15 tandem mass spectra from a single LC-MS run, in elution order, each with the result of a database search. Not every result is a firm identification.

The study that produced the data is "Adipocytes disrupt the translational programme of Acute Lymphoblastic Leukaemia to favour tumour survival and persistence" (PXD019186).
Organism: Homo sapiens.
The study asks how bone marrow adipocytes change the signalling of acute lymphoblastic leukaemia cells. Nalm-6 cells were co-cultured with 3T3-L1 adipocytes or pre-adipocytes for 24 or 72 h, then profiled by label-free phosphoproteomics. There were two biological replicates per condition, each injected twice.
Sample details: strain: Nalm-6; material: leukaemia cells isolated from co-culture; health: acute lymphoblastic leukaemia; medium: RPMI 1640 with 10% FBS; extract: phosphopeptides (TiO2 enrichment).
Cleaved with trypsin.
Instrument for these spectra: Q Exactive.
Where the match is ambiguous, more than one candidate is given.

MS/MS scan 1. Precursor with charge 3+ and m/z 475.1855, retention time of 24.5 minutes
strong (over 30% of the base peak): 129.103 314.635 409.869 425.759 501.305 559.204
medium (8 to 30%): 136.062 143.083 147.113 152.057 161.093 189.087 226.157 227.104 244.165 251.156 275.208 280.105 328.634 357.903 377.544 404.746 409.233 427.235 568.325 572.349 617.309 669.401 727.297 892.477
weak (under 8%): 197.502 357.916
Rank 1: S[Phospho]RS[Phospho]PS[Phospho]PAPEKK
Estimated probability: 95%
Other possibilities: none
Peak assignments: 501.305 -> y4, 129.103 -> y1-H2O, 275.208 -> y2, 669.401 -> y6, 147.113 -> y1, 572.349 -> y5, 251.156 -> y4 2+

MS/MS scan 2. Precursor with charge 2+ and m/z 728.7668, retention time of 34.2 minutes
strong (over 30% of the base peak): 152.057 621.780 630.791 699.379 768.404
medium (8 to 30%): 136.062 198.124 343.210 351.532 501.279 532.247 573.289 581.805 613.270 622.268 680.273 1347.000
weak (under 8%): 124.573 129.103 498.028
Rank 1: S[Phospho]QS[Phospho]KS[Phospho]PTGTPAR
Estimated probability: 85%
Other possibilities: none
Peak assignments: 699.379 -> y7, 768.404 -> y8-H3PO4, 343.210 -> y3, 501.279 -> y5, 532.247 -> y10-H3PO4 2+

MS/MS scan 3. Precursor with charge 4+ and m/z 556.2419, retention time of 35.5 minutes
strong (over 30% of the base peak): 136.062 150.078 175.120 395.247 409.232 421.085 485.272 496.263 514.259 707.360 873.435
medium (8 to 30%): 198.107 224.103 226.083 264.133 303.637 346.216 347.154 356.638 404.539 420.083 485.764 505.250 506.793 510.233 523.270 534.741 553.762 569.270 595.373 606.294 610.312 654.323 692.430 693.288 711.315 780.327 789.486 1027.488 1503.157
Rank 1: HSTPSNSSNPSGPPS[Phospho]PNSPHR as its M+1 isotope
Estimated probability: 99%
Other possibilities: none
Peak assignments: 873.435 -> y8-H3PO4, 707.360 -> y6, 175.120 -> y1, 409.232 -> y3, 496.263 -> y4, 514.259 -> y10-H3PO4 2+, 606.294 -> y12-H3PO4 2+, 510.233 -> b5, 780.327 -> b8-H2O, 610.312 -> y5, 534.741 -> y9 2+, 693.288 -> b7-H2O, 711.315 -> b7, 303.637 -> b6-H2O 2+, 347.154 -> b7-H2O 2+

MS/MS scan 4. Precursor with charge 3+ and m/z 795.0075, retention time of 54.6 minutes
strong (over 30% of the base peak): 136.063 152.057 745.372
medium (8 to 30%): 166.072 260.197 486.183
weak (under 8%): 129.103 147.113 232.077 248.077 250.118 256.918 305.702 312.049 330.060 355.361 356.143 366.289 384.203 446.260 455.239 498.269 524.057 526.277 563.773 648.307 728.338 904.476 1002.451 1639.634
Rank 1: FVHAADSSQSES[Phospho]PSQPSDADIK
Estimated probability: 75%
Other possibilities: FVHAADSSQSESPS[Phospho]QPSDADIK 10%
Peak assignments (best match): 745.372 -> y7, 486.183 -> int. PSDAD, 260.197 -> y2, 728.338 -> b7, 384.203 -> b3, 446.260 -> y4, 563.773 -> y11-H3PO4 2+, 526.277 -> b5, 455.239 -> b4, 147.113 -> y1, 129.103 -> y1-H2O

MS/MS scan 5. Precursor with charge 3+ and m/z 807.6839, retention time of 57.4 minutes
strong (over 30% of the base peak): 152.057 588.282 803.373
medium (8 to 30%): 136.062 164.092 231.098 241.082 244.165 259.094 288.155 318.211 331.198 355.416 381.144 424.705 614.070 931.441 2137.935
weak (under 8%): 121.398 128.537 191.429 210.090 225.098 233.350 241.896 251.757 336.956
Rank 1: EEASLLSHS[Phospho]PGTSNQSQPC[Carbamidomethyl]SPK
Estimated probability: 50%
Other possibilities: EEAS[Phospho]LLSHSPGTSNQSQPC[Carbamidomethyl]SPK 10%; EEASLLS[Phospho]HSPGTSNQSQPC[Carbamidomethyl]SPK 10%; EEASLLSHSPGTS[Phospho]NQSQPC[Carbamidomethyl]SPK 10%
Peak assignments (best match): 588.282 -> y5, 803.373 -> y7, 244.165 -> y2, 231.098 -> a2, 931.441 -> y8, 331.198 -> y3, 241.082 -> b2-H2O, 259.094 -> b2

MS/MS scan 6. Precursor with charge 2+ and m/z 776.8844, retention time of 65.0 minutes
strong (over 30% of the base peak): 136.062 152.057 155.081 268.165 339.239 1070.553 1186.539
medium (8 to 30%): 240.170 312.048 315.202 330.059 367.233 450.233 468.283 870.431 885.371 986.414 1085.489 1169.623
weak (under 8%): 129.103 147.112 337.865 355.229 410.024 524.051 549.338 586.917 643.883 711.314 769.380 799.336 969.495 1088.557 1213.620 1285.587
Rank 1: PGLVTVTSSQST[Phospho]PAK
Estimated probability: 50%
Other possibilities: PGLVTVTSSQS[Phospho]TPAK 20%; PGLVTVTSS[Phospho]QSTPAK 10%; PGLVTVTS[Phospho]SQSTPAK 10%
Peak assignments (best match): 268.165 -> b3, 155.081 -> b2, 1186.539 -> y11, 339.239 -> a4, 986.414 -> y9, 367.233 -> b4, 315.202 -> y3, 1085.489 -> y10, 240.170 -> a3, 885.371 -> y8, 468.283 -> b5, 147.112 -> y1, 549.338 -> b6-H2O, 1088.557 -> y11-H3PO4, 1285.587 -> y12, 711.314 -> y6, 129.103 -> y1-H2O

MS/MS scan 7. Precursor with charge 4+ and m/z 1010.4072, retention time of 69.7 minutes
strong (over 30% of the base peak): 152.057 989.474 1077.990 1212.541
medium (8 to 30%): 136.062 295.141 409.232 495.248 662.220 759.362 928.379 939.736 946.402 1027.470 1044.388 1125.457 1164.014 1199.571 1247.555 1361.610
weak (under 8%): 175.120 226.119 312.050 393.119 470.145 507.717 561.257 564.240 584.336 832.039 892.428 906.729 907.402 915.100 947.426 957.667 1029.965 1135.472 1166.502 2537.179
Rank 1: WAPHS[Phospho]PTAS[Phospho]QPQS[Phospho]PGDPTSLEEHGGEEPPEEQPHR
Estimated probability: 60%
Other possibilities: WAPHS[Phospho]PT[Phospho]ASQPQS[Phospho]PGDPTSLEEHGGEEPPEEQPHR 10%; WAPHSPT[Phospho]AS[Phospho]QPQS[Phospho]PGDPTSLEEHGGEEPPEEQPHR 5%
Peak assignments (best match): 1077.990 -> y19 2+, 1212.541 -> y22 2+, 989.474 -> y8, 1125.457 -> b10-H3PO4, 495.248 -> y8 2+, 928.379 -> b8, 759.362 -> b7-H3PO4, 1164.014 -> y21 2+, 662.220 -> int. PQS[Phospho]PGD, 1247.555 -> y10, 1361.610 -> y12, 409.232 -> y3, 226.119 -> int. QP, 393.119 -> int. S[Phospho]QP, 175.120 -> y1, 561.257 -> b5-H3PO4, 892.428 -> y7

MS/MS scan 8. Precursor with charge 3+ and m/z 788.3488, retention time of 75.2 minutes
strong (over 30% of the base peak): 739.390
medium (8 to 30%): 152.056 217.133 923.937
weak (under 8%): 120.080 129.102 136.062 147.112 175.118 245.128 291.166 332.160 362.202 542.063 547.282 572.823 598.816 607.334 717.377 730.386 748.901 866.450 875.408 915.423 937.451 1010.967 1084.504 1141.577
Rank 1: PFSSPSMS[Phospho]PSHGMNIHNLASGK
Estimated probability: 50%
Other possibilities: PFSSPS[Phospho]MSPSHGMNIHNLASGK 20%; PFSSPSMSPS[Phospho]HGMNIHNLASGK 15%
Peak assignments (best match): 217.133 -> a2, 923.937 -> y18-H3PO4 2+, 1010.967 -> y20-H3PO4 2+, 245.128 -> b2, 129.102 -> y1-H2O, 332.160 -> b3, 1084.504 -> y21-H3PO4 2+, 362.202 -> y4, 1141.577 -> y11, 291.166 -> y3, 120.080 -> immonium F, 875.408 -> y17-H3PO4 2+, 147.112 -> y1

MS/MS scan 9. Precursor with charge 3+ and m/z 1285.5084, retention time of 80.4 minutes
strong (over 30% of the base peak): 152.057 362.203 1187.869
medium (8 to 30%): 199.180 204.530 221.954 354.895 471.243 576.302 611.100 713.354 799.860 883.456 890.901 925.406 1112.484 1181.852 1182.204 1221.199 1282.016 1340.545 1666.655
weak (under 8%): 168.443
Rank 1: no reliable match

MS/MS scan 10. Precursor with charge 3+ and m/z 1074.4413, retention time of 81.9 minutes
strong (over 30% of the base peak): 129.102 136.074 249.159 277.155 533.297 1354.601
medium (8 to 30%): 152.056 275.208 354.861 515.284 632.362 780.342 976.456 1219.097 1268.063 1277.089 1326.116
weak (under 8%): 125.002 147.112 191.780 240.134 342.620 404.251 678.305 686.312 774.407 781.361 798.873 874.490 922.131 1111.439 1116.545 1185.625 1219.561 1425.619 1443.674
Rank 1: YLVDGTKPNAGS[Phospho]EEIS[Phospho]S[Phospho]EDDELVEEKK
Estimated probability: 35%
Other possibilities: YLVDGT[Phospho]KPNAGSEEIS[Phospho]S[Phospho]EDDELVEEKK 30%; YLVDGT[Phospho]KPNAGS[Phospho]EEIS[Phospho]SEDDELVEEKK 10%; YLVDGT[Phospho]KPNAGS[Phospho]EEISS[Phospho]EDDELVEEKK 10%
Peak assignments (best match): 249.159 -> a2, 277.155 -> b2, 136.074 -> immonium Y, 129.102 -> y1-H2O, 533.297 -> y4, 632.362 -> y5, 275.208 -> y2, 515.284 -> y4-H2O, 874.490 -> y7, 1443.674 -> b14-H3PO4, 404.251 -> y3, 147.112 -> y1

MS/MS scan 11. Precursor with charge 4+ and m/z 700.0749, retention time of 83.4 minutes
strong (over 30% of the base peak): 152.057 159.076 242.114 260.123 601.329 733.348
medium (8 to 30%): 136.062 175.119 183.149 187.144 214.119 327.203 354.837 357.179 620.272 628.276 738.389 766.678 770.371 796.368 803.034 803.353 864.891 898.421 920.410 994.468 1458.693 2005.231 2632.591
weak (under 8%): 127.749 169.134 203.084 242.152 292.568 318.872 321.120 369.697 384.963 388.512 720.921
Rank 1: TGTLQDLIQHGS[Phospho]PINNEC[Carbamidomethyl]HPSLER as its M+1 isotope
Estimated probability: 90%
Other possibilities: none
Peak assignments: 601.329 -> y5, 733.348 -> y12 2+, 159.076 -> b2, 260.123 -> b3, 242.114 -> b3-H2O, 864.891 -> y15-H3PO4 2+, 628.276 -> y10 2+, 738.389 -> y6, 898.421 -> y7, 175.119 -> y1, 796.368 -> y14-H3PO4 2+, 357.179 -> int. LQD, 369.697 -> y6 2+, 242.152 -> int. LQ

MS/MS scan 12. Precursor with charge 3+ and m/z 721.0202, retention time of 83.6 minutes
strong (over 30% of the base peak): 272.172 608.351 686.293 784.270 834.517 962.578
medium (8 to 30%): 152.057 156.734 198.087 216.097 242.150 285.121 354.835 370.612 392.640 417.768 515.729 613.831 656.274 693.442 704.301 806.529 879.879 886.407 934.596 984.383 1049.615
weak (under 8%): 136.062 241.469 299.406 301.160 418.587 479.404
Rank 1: GSRPPLILQSQ[Deamidated]S[Phospho]LPC[Carbamidomethyl]SSPR
Estimated probability: 55%
Other possibilities: none
Peak assignments: 686.293 -> y6-NH3, 272.172 -> y2, 834.517 -> b8, 962.578 -> b9, 608.351 -> b6, 242.150 -> int. LQ, 806.529 -> a8, 1049.615 -> b10, 417.768 -> b8 2+, 216.097 -> int. QS, 198.087 -> int. QS-H2O, 301.160 -> b3

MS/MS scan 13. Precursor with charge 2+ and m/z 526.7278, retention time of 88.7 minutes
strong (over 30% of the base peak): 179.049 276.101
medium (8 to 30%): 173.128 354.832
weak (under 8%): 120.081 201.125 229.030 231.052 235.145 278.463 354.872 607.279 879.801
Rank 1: SLAS[Phospho]PLQPC[Carbamidomethyl]
Estimated probability: 60%
Other possibilities: none
Peak assignments: 276.101 -> y2, 179.049 -> y1, 173.128 -> a2, 201.125 -> b2

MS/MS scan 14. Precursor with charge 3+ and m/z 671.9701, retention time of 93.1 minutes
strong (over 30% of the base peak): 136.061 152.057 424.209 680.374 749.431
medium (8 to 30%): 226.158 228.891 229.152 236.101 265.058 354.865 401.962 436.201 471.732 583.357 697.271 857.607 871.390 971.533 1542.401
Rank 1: S[Phospho]PS[Phospho]PLRGNVVPS[Phospho]PLPTR
Estimated probability: 85%
Other possibilities: none
Peak assignments: 749.431 -> y7-H3PO4, 424.209 -> y7 2+, 583.357 -> y5, 871.390 -> b8-H3PO4, 436.201 -> b8-H3PO4 2+, 265.058 -> b2

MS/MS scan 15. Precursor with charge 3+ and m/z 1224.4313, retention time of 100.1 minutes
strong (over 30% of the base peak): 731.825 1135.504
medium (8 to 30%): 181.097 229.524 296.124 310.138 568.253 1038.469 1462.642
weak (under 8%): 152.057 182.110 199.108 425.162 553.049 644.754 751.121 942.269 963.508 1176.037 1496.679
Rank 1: AAGDS[Phospho]GEDS[Phospho]DDS[Phospho]DYENLIDPTEPSNSEYSHSK
Estimated probability: 20%
Other possibilities: AAGDS[Phospho]GEDSDDS[Phospho]DY[Phospho]ENLIDPTEPSNSEYSHSK 10%; AAGDS[Phospho]GEDS[Phospho]DDSDY[Phospho]ENLIDPTEPSNSEYSHSK 10%; AAGDSGEDS[Phospho]DDS[Phospho]DY[Phospho]ENLIDPTEPSNSEYSHSK 10%
Peak assignments (best match): 1135.504 -> y10, 731.825 -> y13 2+, 1462.642 -> y13, 568.253 -> y10 2+, 181.097 -> int. PT-H2O, 199.108 -> int. PT